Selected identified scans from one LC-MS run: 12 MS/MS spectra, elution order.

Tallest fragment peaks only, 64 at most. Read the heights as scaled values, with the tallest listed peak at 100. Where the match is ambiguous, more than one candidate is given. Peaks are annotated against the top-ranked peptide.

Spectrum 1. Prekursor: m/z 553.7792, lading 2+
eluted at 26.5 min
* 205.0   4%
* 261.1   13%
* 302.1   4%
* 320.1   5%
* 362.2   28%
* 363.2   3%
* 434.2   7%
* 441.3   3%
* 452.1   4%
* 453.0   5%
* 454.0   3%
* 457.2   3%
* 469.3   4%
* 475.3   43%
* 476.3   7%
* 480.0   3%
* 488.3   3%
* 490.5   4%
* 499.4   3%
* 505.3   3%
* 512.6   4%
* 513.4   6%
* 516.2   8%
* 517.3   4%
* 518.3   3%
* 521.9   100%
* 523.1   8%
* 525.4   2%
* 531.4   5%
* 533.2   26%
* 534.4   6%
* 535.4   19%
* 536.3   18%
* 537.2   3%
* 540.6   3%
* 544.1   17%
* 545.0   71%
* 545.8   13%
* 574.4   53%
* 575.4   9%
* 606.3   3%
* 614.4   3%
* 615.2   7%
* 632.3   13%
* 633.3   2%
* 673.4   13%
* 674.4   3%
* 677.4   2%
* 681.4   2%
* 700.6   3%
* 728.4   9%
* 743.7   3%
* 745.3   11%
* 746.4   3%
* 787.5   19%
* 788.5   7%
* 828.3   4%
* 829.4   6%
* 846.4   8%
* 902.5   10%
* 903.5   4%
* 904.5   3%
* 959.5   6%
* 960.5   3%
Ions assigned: 205.0 is b2 | 261.1 is y3 | 302.1 is b3-H2O | 320.1 is b3 | 362.2 is y4 | 363.2 is y4 iso1 | 434.2 is b4 | 457.2 is y5-H2O | 475.3 is y5 | 476.3 is y5 iso1 | 516.2 is b5-NH3 | 517.3 is b5-NH3 iso1 | 533.2 is b5 | 534.4 is b5 iso1 | 545.0 is parent-H2O++ | 574.4 is y6 | 575.4 is y6 iso1 | 615.2 is b6-NH3 | 632.3 is b6 | 633.3 is b6 iso1 | 673.4 is y7 | 674.4 is y7 iso1 | 728.4 is b7-NH3 | 745.3 is b7 | 746.4 is b7 iso1 | 787.5 is y8 | 788.5 is y8 iso1 | 828.3 is b8-H2O | 829.4 is b8-NH3 | 846.4 is b8 | 902.5 is y9 | 903.5 is b9 | 904.5 is b9 iso1 | 959.5 is y10
Potential peptides:
* M[Oxidation]GDNVVLTGGK, 99%

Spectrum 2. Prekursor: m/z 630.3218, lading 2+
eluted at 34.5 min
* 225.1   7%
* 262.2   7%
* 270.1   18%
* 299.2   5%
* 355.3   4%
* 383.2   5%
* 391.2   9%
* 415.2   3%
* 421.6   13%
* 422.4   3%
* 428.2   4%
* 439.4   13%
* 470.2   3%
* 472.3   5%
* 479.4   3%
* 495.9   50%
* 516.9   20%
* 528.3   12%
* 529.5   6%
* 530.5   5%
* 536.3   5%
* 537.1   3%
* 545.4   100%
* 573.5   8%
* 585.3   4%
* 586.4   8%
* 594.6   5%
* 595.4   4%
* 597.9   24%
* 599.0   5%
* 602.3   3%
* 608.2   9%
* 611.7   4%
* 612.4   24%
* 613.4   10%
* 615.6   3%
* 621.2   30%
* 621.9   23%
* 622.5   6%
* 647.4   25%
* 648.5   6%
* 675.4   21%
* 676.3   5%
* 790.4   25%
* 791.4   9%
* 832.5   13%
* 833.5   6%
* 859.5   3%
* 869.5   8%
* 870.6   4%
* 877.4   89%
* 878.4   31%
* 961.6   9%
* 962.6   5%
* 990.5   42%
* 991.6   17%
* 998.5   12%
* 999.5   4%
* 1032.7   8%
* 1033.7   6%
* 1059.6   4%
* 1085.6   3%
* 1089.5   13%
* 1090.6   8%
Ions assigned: 262.2 is y2 | 270.1 is b3 | 355.3 is a4 | 383.2 is b4 | 391.2 is y3 | 439.4 is y7++ | 470.2 is b5 | 495.9 is y8++ | 528.3 is y4 | 545.4 is y9++ | 585.3 is b6 | 621.2 is parent-H2O++ | 675.4 is y5 | 676.3 is y5 iso1 | 790.4 is y6 | 791.4 is y6 iso1 | 859.5 is y7-H2O | 869.5 is b8 | 870.6 is b8 iso1 | 877.4 is y7 | 878.4 is y7 iso1 | 990.5 is y8 | 991.6 is y8 iso1 | 998.5 is b9 | 999.5 is b9 iso1 | 1085.6 is b10 | 1089.5 is y9 | 1090.6 is y9 iso1
Potential peptides:
* AVVISDFHESR, 99%

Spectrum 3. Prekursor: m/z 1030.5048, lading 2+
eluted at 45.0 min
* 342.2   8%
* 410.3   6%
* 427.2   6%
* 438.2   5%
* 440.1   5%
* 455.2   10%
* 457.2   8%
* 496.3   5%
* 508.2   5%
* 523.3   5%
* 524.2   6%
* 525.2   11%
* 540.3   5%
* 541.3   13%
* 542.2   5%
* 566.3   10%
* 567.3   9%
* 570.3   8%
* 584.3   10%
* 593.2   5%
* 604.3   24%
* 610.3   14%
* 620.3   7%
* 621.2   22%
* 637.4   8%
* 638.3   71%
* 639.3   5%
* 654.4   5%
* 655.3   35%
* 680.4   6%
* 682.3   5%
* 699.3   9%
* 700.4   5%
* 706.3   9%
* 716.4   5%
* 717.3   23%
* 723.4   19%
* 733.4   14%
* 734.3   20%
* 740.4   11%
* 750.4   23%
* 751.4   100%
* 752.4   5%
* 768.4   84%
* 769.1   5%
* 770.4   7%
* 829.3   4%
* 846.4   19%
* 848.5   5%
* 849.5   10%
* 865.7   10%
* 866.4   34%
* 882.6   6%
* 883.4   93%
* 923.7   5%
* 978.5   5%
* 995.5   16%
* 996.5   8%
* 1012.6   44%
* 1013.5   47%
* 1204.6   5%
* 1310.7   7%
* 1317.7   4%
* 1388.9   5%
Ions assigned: 427.2 is b4-NH3 | 541.3 is b5-H2O | 654.4 is b6-H2O | 655.3 is b6-NH3 | 733.4 is y8-NH3 | 750.4 is y8 | 751.4 is y15++ | 923.7 is y18++ | 1204.6 is y12 | 1310.7 is b12 | 1317.7 is y13 | 1388.9 is y14
Potential peptides:
* TIDNDLALTDHTPGYGSAAK, 90%

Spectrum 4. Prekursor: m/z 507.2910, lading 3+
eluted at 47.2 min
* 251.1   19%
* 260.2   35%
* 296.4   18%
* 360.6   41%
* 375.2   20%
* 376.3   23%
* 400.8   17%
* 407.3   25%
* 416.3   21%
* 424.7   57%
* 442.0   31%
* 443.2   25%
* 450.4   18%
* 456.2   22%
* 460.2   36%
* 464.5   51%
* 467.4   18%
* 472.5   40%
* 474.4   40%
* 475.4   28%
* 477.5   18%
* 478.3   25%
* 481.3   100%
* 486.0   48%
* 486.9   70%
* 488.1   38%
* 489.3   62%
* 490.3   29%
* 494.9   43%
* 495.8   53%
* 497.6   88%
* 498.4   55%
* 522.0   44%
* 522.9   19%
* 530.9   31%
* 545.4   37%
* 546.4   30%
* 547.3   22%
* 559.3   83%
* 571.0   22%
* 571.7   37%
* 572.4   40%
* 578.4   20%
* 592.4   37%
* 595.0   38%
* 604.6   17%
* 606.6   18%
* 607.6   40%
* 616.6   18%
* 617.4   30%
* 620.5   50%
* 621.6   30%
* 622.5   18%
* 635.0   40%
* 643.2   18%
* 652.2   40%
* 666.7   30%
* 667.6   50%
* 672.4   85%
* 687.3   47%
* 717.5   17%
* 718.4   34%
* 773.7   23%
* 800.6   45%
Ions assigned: 251.1 is b2 | 400.8 is y7++ | 407.3 is b4 | 424.7 is b8++ | 460.2 is y4 | 481.3 is b9++ | 530.9 is b10++ | 559.3 is y5 | 592.4 is b6 | 652.2 is b12++ | 672.4 is y6 | 687.3 is b13++ | 800.6 is y7
Potential peptides:
* HLGVGQQQLVEIAK, 99%

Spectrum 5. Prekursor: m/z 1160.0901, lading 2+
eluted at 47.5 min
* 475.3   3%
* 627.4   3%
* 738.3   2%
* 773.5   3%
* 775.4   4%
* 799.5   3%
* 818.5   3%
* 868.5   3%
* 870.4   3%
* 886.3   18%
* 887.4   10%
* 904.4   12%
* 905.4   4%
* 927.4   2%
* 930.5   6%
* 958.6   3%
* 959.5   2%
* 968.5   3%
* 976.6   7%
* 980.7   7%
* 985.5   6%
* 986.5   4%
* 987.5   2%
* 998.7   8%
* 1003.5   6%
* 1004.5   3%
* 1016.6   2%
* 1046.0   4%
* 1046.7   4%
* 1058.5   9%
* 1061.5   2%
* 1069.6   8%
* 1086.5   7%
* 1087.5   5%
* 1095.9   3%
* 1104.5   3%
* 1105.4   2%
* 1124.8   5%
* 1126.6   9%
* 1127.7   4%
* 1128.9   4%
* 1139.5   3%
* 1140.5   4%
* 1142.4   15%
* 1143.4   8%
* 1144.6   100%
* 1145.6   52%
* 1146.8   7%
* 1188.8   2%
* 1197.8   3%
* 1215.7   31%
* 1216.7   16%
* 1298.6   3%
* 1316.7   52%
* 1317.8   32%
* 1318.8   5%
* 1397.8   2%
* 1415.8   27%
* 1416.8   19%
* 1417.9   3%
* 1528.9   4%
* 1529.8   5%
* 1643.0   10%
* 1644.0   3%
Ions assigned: 475.3 is y4 | 773.5 is b7-H2O | 818.5 is y7 | 886.3 is b8-H2O | 904.4 is b8 | 905.4 is b8 iso1 | 958.6 is y9-H2O | 976.6 is y9 | 980.7 is y19++ | 985.5 is b9-H2O | 1003.5 is b9 | 1004.5 is b9 iso1 | 1086.5 is b10-H2O | 1104.5 is b10 | 1105.4 is b10 iso1 | 1126.6 is y11-H2O | 1144.6 is y11 | 1145.6 is y11 iso1 | 1197.8 is y12-H2O | 1215.7 is y12 | 1216.7 is y12 iso1 | 1316.7 is y13 | 1317.8 is y13 iso1 | 1397.8 is y14-H2O | 1415.8 is y14 | 1416.8 is y14 iso1 | 1528.9 is y15 | 1529.8 is y15 iso1 | 1643.0 is y16 | 1644.0 is y16 iso1
Potential peptides:
* EVMTSENLVTAPAGTTLEEAKK, 99%

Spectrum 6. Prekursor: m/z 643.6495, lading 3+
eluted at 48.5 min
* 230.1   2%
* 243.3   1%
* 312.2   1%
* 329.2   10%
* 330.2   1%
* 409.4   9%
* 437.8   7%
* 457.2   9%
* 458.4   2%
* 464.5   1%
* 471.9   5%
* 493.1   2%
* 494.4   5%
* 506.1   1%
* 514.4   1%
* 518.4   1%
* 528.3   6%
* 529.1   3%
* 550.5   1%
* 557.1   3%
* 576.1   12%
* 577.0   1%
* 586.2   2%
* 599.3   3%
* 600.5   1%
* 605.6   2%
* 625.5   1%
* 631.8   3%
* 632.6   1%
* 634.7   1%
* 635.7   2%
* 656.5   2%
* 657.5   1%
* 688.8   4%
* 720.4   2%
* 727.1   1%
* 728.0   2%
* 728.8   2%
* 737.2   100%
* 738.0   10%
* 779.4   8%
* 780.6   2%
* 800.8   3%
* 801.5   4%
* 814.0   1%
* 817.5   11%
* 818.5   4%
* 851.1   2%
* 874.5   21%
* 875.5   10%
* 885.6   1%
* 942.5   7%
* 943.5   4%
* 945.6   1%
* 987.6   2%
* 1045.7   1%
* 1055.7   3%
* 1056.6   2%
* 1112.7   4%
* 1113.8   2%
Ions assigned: 230.1 is b2 | 329.2 is b3 | 409.4 is y7++ | 437.8 is y8++ | 457.2 is b4 | 458.4 is b4 iso1 | 471.9 is b8++ | 494.4 is y9++ | 528.3 is b9++ | 557.1 is b10++ | 576.1 is y10++ | 728.0 is y13-H2O++ | 737.2 is y13++ | 779.4 is b7 | 780.6 is b7 iso1 | 817.5 is y7 | 818.5 is y7 iso1 | 874.5 is y8 | 875.5 is y8 iso1 | 942.5 is b8 | 943.5 is b8 iso1 | 987.6 is y9 | 1055.7 is b9 | 1056.6 is b9 iso1 | 1112.7 is b10 | 1113.8 is b10 iso1
Potential peptides:
* NDVQPPQYLGPDSTIER, 99%

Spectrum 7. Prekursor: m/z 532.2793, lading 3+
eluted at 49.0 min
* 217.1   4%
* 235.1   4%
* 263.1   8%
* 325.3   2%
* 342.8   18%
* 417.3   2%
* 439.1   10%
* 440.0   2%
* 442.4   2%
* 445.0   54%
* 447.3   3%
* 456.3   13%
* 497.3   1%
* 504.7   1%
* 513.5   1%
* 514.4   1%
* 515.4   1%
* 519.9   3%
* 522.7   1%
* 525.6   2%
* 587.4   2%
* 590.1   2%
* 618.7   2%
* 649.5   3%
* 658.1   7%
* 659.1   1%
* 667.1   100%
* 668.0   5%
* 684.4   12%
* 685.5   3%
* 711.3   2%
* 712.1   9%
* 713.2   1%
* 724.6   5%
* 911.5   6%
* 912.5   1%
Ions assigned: 235.1 is a2 | 263.1 is b2 | 342.8 is y6++ | 417.3 is y3 | 439.1 is y12-H2O+++ | 445.0 is y12+++ | 447.3 is b8-H2O++ | 456.3 is b8++ | 587.4 is y5 | 590.1 is b11++ | 658.1 is y12-H2O++ | 667.1 is y12++ | 684.4 is y6 | 685.5 is y6 iso1 | 724.6 is y13++ | 911.5 is b8 | 912.5 is b8 iso1
Potential peptides:
* FDPIEHTAPGIIER, 99%

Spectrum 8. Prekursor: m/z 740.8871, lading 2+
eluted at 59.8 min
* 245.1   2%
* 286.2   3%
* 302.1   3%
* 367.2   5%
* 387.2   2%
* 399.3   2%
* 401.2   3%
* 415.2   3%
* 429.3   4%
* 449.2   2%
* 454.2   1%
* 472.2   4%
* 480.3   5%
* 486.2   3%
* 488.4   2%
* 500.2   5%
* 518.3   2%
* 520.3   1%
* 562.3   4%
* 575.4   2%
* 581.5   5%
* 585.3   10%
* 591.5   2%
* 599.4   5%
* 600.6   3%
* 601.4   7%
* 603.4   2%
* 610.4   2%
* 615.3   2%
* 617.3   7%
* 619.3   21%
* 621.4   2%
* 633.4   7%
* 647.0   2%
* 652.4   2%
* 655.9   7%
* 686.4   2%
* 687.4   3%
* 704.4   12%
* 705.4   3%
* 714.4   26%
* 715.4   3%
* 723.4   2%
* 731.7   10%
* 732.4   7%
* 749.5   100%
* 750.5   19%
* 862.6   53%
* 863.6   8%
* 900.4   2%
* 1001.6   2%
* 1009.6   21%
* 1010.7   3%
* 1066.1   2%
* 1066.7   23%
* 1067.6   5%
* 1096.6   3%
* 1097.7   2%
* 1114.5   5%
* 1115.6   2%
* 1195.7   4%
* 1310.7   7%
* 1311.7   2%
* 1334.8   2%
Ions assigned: 286.2 is b3 | 367.2 is y3 | 415.2 is b4 | 454.2 is b5-H2O | 472.2 is b5 | 480.3 is y4 | 581.5 is y5 | 601.4 is b6-H2O | 619.3 is b6 | 652.4 is y6 | 655.9 is y12++ | 704.4 is a7 | 714.4 is b7-H2O | 731.7 is parent-H2O++ | 749.5 is y7 | 750.5 is y7 iso1 | 862.6 is y8 | 863.6 is y8 iso1 | 900.4 is b9 | 1001.6 is b10 | 1009.6 is y9 | 1010.7 is y9 iso1 | 1066.7 is y10 | 1067.6 is y10 iso1 | 1096.6 is b11-H2O | 1097.7 is b11-H2O iso1 | 1114.5 is b11 | 1115.6 is b11 iso1 | 1195.7 is y11 | 1310.7 is y12 | 1311.7 is y12 iso1 | 1334.8 is b13
Potential peptides:
* AVDEGFIPATIGYK, 99%

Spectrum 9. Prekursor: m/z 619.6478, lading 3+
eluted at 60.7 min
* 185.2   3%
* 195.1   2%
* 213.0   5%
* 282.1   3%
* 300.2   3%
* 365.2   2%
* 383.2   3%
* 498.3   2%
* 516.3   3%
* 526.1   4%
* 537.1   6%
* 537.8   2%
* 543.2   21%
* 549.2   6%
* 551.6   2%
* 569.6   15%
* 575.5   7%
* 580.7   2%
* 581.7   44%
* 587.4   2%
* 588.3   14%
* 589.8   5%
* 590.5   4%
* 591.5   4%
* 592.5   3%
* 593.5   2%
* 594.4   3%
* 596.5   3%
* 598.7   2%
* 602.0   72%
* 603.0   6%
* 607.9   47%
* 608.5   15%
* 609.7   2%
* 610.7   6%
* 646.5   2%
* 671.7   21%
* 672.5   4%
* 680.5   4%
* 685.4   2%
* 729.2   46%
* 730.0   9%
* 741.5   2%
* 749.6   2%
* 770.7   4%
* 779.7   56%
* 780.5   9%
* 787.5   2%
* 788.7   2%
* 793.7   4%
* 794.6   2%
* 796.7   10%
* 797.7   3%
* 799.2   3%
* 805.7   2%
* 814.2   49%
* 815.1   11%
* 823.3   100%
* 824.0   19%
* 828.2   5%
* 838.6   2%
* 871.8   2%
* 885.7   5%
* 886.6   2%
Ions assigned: 185.2 is a2 | 195.1 is b2-H2O | 213.0 is b2 | 282.1 is b3-H2O | 300.2 is b3 | 383.2 is b4-H2O | 516.3 is b5 | 581.7 is y15+++ | 671.7 is y11++ | 680.5 is y5 | 729.2 is y12++ | 779.7 is y13++ | 823.3 is y14++
Potential peptides:
* DPSTDYQSGLLELYKK, 99%

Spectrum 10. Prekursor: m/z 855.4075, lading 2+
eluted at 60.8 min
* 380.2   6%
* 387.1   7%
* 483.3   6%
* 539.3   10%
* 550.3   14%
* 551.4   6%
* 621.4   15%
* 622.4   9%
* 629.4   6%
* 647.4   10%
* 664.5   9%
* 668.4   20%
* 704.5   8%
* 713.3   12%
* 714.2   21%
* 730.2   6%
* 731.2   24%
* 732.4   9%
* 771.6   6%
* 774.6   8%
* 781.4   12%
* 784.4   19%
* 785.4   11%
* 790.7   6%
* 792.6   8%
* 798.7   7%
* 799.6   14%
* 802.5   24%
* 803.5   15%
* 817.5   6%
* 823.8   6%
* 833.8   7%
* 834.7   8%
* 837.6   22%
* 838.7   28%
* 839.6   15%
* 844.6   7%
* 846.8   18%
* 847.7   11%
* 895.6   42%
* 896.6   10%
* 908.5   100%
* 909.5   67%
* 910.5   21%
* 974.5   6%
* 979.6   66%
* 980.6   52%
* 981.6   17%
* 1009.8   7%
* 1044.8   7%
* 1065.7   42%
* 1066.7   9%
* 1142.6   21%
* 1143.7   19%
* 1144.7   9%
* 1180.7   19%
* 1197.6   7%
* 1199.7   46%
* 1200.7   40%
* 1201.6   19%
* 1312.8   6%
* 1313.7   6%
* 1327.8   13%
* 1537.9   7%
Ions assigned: 380.2 is b3-H2O | 483.3 is a4 | 550.3 is b5-H2O | 713.3 is b6-H2O | 784.4 is b7-H2O | 785.4 is b7-H2O iso1 | 802.5 is b7 | 803.5 is b7 iso1 | 846.8 is parent-H2O++ | 908.5 is y8 | 909.5 is y8 iso1 | 979.6 is y9 | 980.6 is y9 iso1 | 1142.6 is y10 | 1143.7 is y10 iso1 | 1199.7 is y11 | 1200.7 is y11 iso1 | 1312.8 is y12 | 1313.7 is y12 iso1
Potential peptides:
* YSFLGYAPDM[Oxidation]TITSK, 90%

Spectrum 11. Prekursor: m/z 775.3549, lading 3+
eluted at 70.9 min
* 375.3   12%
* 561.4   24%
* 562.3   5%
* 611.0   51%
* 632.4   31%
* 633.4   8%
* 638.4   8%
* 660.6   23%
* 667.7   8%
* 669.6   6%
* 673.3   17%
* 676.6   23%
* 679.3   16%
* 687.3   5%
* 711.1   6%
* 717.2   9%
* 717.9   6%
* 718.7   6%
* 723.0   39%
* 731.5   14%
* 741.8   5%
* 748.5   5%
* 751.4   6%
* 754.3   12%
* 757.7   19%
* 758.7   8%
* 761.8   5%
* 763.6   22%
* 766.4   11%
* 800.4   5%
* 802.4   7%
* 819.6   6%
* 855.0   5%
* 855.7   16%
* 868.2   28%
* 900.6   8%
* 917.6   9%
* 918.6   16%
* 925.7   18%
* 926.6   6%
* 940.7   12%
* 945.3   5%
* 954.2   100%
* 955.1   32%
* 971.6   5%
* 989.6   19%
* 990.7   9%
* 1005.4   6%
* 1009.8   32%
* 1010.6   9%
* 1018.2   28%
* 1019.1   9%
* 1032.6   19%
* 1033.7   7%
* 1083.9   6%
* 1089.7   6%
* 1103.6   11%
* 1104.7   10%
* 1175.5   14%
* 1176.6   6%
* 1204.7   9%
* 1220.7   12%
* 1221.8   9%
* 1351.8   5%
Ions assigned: 611.0 is y10++ | 638.4 is y5 | 660.6 is y11++ | 679.3 is y17+++ | 717.9 is y12++ | 723.0 is y18+++ or b13++ | 741.8 is y19+++ | 766.4 is y6 | 868.2 is y14++ | 925.7 is y15++ | 954.2 is y16++ | 1005.4 is b9 | 1018.2 is y17++ | 1089.7 is b19++ | 1220.7 is y10 | 1221.8 is y10 iso1
Potential peptides:
* TGMQGDWNDVPEDIKNTFEK, 99%

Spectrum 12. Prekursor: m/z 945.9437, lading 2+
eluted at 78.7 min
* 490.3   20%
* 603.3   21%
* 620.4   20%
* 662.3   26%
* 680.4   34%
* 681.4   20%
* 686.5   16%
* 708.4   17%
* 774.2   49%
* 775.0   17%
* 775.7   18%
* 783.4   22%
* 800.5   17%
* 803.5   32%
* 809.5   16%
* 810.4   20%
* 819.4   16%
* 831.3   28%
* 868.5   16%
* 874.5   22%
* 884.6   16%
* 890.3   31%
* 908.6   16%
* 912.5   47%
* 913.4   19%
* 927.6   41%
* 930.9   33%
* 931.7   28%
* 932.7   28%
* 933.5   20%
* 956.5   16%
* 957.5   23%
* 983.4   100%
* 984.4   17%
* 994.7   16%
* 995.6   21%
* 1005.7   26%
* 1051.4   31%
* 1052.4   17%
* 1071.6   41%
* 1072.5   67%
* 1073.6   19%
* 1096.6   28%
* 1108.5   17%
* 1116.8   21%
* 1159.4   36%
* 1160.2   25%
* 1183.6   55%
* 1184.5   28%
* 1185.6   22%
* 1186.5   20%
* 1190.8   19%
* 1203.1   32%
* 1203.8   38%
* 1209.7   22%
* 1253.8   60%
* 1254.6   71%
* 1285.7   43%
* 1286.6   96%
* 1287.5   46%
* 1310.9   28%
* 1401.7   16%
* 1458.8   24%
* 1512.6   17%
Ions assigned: 490.3 is b5 | 603.3 is y6-NH3 | 620.4 is y6 | 680.4 is a7 | 708.4 is b7 | 783.4 is y7 | 803.5 is y15++ | 908.6 is b9 | 912.5 is y8 | 913.4 is y8 iso1 | 983.4 is y9 | 984.4 is y9 iso1 | 1096.6 is y10 | 1108.5 is b11 | 1183.6 is y11 | 1184.5 is y11 iso1 | 1254.6 is y12 | 1401.7 is y13 | 1458.8 is y14
Potential peptides:
* DGLFGFASIAEYSDEAAK, 99%

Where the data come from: The sample: medium: YCFA medium. The proteins had been digested by trypsin. The peptide ions were fragmented by CID. The fragment scans are low resolution (about ±0.5 m/z).